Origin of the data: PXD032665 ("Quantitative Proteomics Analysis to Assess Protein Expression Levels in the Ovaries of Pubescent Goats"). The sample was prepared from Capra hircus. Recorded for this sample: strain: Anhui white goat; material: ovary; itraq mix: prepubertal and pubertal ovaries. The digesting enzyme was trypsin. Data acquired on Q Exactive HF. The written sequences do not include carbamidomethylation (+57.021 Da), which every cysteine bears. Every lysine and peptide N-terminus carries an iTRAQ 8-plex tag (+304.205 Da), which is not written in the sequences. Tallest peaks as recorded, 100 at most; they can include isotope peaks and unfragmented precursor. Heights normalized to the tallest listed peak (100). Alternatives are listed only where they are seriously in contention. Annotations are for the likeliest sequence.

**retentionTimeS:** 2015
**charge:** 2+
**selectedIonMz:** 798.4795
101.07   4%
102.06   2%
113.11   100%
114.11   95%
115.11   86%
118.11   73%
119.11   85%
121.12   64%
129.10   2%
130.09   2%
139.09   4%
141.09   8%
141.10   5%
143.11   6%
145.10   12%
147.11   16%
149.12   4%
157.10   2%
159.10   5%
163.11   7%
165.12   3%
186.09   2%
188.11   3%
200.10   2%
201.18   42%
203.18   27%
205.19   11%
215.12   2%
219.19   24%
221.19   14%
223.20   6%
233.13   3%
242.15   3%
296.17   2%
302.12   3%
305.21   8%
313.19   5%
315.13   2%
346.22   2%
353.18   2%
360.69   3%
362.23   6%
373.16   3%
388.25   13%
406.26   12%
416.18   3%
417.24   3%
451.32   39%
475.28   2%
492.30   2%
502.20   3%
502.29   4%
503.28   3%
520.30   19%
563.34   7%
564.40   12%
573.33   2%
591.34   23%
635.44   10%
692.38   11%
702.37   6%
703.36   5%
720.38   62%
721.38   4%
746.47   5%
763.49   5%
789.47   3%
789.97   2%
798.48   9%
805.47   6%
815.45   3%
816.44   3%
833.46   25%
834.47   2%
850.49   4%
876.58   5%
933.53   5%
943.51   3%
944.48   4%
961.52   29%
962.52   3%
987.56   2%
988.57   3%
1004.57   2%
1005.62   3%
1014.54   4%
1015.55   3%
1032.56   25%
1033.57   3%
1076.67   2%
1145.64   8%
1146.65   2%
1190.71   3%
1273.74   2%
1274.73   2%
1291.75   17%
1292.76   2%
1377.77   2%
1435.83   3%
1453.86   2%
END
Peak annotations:
101.07 → immonium Q
102.06 → immonium E
113.11 → reporter ion
114.11 → reporter ion
115.11 → reporter ion
118.11 → reporter ion
119.11 → reporter ion
121.12 → reporter ion
186.09 → internal NA
200.10 → internal QA
242.15 → internal IQ
305.21 → intact tag
313.19 → internal IQA
315.13 → internal NAE
406.26 → b1
451.32 → y1
492.30 → a2
502.29 → b2-H2O
503.28 → b2-NH3
520.30 → b2
563.34 → a3
564.40 → y2
573.33 → b3-H2O
591.34 → b3
635.44 → y3
692.38 → a4
702.37 → b4-H2O
703.36 → b4-NH3
720.38 → b4
721.38 → b4 isotope
746.47 → y4-NH3
763.49 → y4
789.47 → precursor-H2O++
789.97 → precursor-H2O++ isotope
798.48 → precursor++
805.47 → a5
815.45 → b5-H2O
833.46 → b5
834.47 → b5 isotope
876.58 → y5
933.53 → a6
943.51 → b6-H2O
961.52 → b6
1005.62 → y6
1032.56 → b7
1033.57 → b7 isotope
1076.67 → y7
1145.64 → b8
1146.65 → b8 isotope
1190.71 → y8
Peptide call: TNAEIQAIK
Probability: 99%
Elemental formula: C56[13C]14H122N18[15N]2O21; Mass error: -3.7 ppm; Observed mass: 1594.944 Da